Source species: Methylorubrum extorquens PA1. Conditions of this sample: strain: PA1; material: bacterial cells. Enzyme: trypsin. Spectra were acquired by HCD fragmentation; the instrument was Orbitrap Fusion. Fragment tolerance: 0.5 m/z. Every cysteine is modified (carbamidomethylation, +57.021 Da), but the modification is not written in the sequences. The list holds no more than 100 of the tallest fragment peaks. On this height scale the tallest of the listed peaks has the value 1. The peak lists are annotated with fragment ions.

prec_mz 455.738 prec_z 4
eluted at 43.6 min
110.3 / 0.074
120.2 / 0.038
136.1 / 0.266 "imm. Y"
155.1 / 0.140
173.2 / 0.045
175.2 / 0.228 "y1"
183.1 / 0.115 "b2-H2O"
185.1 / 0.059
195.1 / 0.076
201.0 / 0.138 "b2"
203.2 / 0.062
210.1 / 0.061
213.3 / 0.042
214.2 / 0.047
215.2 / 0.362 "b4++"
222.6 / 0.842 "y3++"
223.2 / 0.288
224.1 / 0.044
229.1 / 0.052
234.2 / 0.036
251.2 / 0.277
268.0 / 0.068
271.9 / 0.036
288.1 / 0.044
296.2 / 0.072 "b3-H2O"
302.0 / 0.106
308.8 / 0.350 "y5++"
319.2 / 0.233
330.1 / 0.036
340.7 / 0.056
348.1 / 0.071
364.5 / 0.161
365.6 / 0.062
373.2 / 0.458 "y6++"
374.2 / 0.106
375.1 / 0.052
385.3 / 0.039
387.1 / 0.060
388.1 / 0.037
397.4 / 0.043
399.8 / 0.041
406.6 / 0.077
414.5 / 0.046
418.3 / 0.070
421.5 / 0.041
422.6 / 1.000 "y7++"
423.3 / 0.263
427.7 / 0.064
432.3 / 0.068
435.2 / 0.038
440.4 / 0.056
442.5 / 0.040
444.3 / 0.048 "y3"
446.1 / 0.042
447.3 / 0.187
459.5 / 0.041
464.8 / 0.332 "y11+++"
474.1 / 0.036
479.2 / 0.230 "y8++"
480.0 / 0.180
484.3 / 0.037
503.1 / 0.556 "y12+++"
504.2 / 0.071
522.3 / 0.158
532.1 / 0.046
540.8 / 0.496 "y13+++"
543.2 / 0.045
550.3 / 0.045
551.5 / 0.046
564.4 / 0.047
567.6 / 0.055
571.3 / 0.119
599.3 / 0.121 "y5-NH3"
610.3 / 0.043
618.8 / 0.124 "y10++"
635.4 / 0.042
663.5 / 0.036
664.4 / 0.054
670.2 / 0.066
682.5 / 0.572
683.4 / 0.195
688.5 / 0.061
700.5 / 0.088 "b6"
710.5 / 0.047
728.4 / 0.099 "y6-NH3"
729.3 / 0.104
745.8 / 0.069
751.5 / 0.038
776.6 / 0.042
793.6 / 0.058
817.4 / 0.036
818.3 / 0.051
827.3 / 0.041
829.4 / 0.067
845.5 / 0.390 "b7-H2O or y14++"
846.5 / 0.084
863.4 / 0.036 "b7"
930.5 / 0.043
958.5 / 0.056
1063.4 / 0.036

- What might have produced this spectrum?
    EAIDRDYIVEGDLRR	99%